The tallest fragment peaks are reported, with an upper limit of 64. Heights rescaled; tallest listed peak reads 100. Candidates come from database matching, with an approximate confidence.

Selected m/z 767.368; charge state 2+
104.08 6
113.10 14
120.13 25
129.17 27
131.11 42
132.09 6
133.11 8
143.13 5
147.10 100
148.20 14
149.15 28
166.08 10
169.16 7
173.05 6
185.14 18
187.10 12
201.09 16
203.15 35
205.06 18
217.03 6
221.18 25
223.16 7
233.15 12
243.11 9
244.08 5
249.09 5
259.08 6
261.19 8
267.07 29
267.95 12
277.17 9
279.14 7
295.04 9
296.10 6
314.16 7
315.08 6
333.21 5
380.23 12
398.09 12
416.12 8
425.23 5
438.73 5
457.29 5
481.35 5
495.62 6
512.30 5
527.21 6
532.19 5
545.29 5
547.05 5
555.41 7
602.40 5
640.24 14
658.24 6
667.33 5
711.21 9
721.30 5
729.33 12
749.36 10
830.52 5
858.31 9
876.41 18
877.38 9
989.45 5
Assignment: EAIESGAAFLFMTF, near certain, 99%
Mods: none
Calculated monoisotopic mass: 1532.7221 Da
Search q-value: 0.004
From protein: Activating signal cointegrator 1 complex subunit 3 (Ascc3, E9PZJ8)
Neutral mass: 1532.721 Da
Termini: one end was not made by the enzyme
Residues the ladder does not order: E1-A2, E4-A8, F9-L10
Peaks accounted for: 267.07 -> y2, 120.13 -> immonium F, 876.41 -> y7 or b9, 201.09 -> b2, 640.24 -> b7-H2O, 380.23 -> y3-H2O, 729.33 -> b8, 398.09 -> y3, 166.08 -> y1, 858.31 -> b9-H2O, 314.16 -> b3, 173.05 -> a2, 527.21 -> y4-H2O, 104.08 -> immonium M, 989.45 -> b10, 425.23 -> b4-H2O, 249.09 -> y2-H2O, 512.30 -> b5-H2O, 545.29 -> y4

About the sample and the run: Digestion enzyme: trypsin. Fragmentation was carried out by HCD. Fragments were measured at unit resolution, so match them within 0.5 m/z.